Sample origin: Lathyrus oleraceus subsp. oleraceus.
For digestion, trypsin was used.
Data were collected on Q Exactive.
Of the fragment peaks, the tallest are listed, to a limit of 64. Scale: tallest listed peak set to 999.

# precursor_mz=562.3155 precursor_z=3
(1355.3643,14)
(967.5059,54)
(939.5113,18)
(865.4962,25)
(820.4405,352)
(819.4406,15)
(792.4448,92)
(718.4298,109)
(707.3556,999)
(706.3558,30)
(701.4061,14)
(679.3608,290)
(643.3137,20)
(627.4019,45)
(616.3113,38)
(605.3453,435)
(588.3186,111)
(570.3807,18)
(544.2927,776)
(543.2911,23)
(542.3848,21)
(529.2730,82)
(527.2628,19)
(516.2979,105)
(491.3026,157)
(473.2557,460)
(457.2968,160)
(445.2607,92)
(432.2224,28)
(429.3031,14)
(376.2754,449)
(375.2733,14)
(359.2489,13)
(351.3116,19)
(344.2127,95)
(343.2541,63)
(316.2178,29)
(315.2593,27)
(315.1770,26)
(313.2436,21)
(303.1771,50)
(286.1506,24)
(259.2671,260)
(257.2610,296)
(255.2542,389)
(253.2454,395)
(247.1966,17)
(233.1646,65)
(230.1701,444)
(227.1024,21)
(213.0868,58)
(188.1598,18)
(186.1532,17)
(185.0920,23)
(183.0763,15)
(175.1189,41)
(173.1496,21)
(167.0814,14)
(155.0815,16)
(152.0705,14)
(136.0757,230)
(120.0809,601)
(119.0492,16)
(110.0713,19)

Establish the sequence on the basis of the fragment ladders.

Precursor m/z = 562.3155, charge = 3+, neutral mass = 1683.925 Da.

y series read C-terminus first; origin at water plus a proton (19.018):
y1 376.2754: +357.2576 = K(+229.16)
y2 491.3026: +115.0272 = D
y3 605.3453: +114.0427 = N
y4 718.4298: +113.0845 = L/I
y5 865.4962: +147.0664 = F
From the last y ion up to MH+: 819.44 = a gap that this step does not resolve

With a proton (1.007) as the starting point, the b ladder from the N-terminus reads:
b1 344.2127: +343.2054 = N with the terminal +229.16
b2 473.2557: +129.0430 = E
b3 544.2927: +71.0370 = A
b4 707.3556: +163.0629 = Y
b5 820.4405: +113.0849 = L/I
b6 967.5059: +147.0654 = F

The peptide [TMT6plex]-NEAYLFINDK[TMT6plex] is the match, with a theoretical mass of 1683.924 Da. The steps do not tell L from I, so the letters chosen there are not shown by the ladders.

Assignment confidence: 0.99
Peak labels:
- Imm-F, 120.08
- Imm-Y, 136.08
- tag ion, 230.17
- y_3^2+, 303.18
- a_1, 316.22
- b_1, 344.21
- y_1-NH3, 359.25
- y_1, 376.28
- a_2, 445.26
- b_2, 473.26
- y_2, 491.30
- a_3, 516.30
- b_3-NH3, 527.26
- b_3, 544.29
- y_3-NH3, 588.32
- y_3, 605.35
- a_4, 679.36
- y_4-NH3, 701.41
- b_4, 707.36
- y_4, 718.43
- a_5, 792.44
- b_5, 820.44
- y_5, 865.50
- a_6, 939.51
- b_6, 967.51